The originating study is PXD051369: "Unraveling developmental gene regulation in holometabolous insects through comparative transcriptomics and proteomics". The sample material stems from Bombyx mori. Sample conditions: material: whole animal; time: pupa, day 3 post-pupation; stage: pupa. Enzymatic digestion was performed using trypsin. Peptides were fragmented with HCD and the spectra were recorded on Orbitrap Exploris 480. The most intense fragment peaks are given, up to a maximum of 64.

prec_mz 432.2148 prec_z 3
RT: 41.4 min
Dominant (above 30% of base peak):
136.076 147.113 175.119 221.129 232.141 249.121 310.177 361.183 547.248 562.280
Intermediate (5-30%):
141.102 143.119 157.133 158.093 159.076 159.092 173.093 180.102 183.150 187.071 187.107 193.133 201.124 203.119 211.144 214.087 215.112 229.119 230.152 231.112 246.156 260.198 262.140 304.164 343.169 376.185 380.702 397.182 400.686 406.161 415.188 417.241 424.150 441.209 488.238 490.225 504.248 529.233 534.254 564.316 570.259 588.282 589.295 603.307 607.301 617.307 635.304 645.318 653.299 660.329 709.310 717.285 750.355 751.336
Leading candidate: TKEEFIDAEGR (99%)
Molecular formula: C55H87N15O21
Monoisotopic mass: 1293.6201 Da
Error: +1.9 ppm
Cleavages seen: 8 of 10
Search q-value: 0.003
Observed mass: 1293.623 Da
Peaks accounted for:
y1-NH3: 158.09
y1: 175.12
b3^2: 180.10
y2-NH3: 215.11
b2: 230.15
y2: 232.14
y3-H2O: 343.17
y3: 361.18
internal FID: 376.19
internal EEF: 406.16
y4-NH3: 415.19
b4: 488.24
y5-H2O: 529.23
internal KEEF: 534.25
y5: 547.25
y10-H2O^2: 588.28
b5: 635.30
y6: 660.33